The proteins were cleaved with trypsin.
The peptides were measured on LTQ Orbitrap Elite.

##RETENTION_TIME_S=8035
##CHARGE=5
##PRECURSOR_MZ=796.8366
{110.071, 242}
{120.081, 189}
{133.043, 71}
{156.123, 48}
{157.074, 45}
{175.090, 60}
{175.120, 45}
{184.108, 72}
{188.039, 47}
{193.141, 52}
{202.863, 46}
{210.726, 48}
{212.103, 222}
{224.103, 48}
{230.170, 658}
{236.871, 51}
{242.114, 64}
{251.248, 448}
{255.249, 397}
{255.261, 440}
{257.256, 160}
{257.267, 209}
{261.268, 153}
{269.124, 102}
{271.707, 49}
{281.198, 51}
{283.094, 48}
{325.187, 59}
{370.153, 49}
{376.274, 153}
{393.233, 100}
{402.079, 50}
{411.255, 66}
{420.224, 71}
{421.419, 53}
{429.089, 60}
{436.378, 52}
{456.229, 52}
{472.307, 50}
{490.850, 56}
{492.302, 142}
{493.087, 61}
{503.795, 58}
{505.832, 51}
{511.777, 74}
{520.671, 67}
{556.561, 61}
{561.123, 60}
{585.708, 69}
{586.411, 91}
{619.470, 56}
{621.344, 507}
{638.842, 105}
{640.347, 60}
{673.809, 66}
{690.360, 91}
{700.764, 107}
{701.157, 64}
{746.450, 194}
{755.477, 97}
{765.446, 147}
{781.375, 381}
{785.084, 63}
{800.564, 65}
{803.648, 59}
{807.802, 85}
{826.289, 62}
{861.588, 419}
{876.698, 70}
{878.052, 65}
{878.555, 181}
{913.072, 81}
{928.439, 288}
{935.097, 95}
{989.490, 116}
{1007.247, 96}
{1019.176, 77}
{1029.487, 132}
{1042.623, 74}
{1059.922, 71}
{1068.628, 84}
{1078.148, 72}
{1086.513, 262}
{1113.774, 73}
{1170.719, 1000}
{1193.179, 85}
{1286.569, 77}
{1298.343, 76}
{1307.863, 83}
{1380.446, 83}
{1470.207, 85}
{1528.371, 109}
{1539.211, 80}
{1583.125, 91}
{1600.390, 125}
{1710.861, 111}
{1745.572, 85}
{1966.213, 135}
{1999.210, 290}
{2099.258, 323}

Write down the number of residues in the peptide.
27 residues in total.

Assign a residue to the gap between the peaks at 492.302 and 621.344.
Difference 129.042, in line with glutamate (E) (residue mass 129.043).

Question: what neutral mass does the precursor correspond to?
3979.147 Da, obtained as 5 × (m/z − 1.00728).

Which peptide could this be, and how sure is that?
1. (+229.16)-YVEC(+57.02)FTGPNIMAMHTMLINK(+229.16)PPDAGK(+229.16)K(+229.16) - very strong, 99%

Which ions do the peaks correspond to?
376.274: y1
861.588: y4
1170.719: y7
878.052: y10++
585.708: y10+++
1999.210: y12
700.764: y13+++
746.450: y14+++
1600.390: y23++
393.233: b1
492.302: b2
621.344: b3
781.375: b4
928.439: b5
1029.487: b6
1086.513: b7
269.124: internal GPN
325.187: internal PNI
370.153: internal MHT
456.229: internal PNIM
110.071: imm H
120.081: imm F
133.043: imm C(cam)
230.170: tag ion

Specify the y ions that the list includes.
y1, y4, y7, y10, y12, y13, y14 and y23.